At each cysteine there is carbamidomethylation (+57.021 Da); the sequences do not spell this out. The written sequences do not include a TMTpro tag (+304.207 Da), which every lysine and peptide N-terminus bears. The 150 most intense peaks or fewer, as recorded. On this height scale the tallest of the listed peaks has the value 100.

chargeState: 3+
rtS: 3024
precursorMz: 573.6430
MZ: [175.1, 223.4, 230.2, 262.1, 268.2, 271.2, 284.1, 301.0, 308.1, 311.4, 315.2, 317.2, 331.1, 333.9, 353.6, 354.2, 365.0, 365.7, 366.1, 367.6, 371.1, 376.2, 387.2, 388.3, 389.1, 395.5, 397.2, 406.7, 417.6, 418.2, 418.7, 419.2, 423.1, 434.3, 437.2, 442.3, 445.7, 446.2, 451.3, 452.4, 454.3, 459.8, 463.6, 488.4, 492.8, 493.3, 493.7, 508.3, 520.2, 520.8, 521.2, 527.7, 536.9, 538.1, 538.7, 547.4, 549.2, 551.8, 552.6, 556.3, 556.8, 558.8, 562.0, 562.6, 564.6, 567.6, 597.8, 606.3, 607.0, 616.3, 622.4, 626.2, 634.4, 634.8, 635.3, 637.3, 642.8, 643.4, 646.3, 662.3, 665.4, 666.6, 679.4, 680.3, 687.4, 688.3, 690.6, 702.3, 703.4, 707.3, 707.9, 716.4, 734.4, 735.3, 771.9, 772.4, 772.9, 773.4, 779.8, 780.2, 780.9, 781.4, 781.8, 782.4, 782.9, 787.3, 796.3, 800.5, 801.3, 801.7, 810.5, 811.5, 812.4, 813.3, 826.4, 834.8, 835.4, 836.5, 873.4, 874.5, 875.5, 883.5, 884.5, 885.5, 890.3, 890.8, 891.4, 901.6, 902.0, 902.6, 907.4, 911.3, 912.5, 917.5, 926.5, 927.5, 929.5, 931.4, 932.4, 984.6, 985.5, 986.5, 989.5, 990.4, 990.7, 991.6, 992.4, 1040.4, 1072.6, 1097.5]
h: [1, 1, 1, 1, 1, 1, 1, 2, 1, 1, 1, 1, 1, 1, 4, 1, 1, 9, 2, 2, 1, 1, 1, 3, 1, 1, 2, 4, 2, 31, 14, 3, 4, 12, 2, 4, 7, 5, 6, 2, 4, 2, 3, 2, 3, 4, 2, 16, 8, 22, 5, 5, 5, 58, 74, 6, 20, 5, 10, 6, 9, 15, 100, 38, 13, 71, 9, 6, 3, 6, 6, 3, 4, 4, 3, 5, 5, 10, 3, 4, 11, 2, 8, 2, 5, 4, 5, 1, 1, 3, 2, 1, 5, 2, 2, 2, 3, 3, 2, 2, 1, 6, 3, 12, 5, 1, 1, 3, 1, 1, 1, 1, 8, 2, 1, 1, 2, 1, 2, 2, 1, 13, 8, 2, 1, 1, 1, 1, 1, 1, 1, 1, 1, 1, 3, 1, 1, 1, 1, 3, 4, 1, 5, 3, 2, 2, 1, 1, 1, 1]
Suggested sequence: GGFVM(ox)NNGNGK, probability 0.99
Modified residues: oxidation on M5 | Molecular formula: C61[13C]14H121N17[15N]4O22S | Error: +0.3 ppm | Share of listed intensity explained: 28% | Cleavages seen: 7 of 10 | Neutral mass: 1717.907 Da | Residues whose order the peaks leave open: G1-V4
Peak identities: y1 (451.3) | y2 (508.3) | y3 (622.4) | y6++ (454.3) | y7++ (527.7) | b4 (665.4) | b5 (812.4) | b6 (926.5) | b7++ (520.8) | b8++ (549.2) | y1-NH3 (434.3) | a3 (538.1) | precursor-H2O+++ (567.6) | y1 13C (452.4) | b4 13C (666.6) | b5 13C (813.3) | b6 13C (927.5)

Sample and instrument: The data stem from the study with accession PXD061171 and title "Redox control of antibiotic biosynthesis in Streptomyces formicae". Derived from Streptomyces formicae. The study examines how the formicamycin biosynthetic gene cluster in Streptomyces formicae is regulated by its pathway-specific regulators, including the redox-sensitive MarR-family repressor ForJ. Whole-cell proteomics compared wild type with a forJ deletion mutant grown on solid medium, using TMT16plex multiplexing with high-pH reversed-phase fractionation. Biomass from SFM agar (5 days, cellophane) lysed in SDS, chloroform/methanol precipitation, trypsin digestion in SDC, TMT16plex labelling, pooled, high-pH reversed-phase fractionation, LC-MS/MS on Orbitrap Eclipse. Sample conditions: material: whole-cell biomass; medium: SFM agar; time: 5 days growth. Peptides were produced with trypsin as the protease. Recorded with CID fragmentation (instrument: Orbitrap Eclipse). MS2 resolution: low (0.5 m/z tolerance).